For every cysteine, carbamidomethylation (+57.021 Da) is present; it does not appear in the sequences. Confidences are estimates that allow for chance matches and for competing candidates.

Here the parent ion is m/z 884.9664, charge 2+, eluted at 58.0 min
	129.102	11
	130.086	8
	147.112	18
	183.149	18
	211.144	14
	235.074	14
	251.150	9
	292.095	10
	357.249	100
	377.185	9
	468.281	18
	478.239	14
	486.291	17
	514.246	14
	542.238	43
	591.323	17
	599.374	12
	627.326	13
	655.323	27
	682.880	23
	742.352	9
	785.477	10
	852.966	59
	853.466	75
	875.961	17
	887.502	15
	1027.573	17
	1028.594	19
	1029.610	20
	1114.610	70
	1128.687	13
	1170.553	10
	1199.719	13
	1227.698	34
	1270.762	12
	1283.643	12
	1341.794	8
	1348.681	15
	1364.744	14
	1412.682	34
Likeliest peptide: M[+15.9949]SGLHISGGQSVLEPIK, almost certain, 99%
Modifications: oxidation on M1
Error: -0.4 ppm
Share of listed intensity explained: 88%
Precursor neutral mass: 1767.918 Da
Stretches of unproven order: M1-S2, G8-Q10, S11-V12, P15-I16
Fragment matches:
	129.102	11 = y1-H2O
	130.086	8 = y1-NH3
	147.112	18 = y1
	183.149	18 = PI-CO internal
	211.144	14 = PI internal
	235.074	14 = b2
	251.150	9 = LH internal
	292.095	10 = b3
	357.249	100 = y3
	377.185	9 = ?
	468.281	18 = y4-H2O
	478.239	14 = b5-CH4SO
	486.291	17 = y4
	514.246	14 = a5
	542.238	43 = b5
	591.323	17 = b6-CH4SO
	599.374	12 = y5
	627.326	13 = a6
	655.323	27 = b6
	682.880	23 = y13(2+)
	742.352	9 = b7
	785.477	10 = y7
	852.966	59 = precursor-CH4SO(2+)
	853.466	75 = precursor-CH4SO(2+) 13C
	875.961	17 = precursor-H2O(2+)
	887.502	15 = ?
	1027.573	17 = y10
	1028.594	19 = ?
	1029.610	20 = ?
	1114.610	70 = y11
	1128.687	13 = ?
	1170.553	10 = b12
	1199.719	13 = ?
	1227.698	34 = y12
	1270.762	12 = ?
	1283.643	12 = b13
	1341.794	8 = ?
	1348.681	15 = b14-CH4SO
	1364.744	14 = y13
	1412.682	34 = b14

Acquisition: Derived from Homo sapiens. The sample: method: label-free. The protease used was trypsin. Fragmentation: HCD.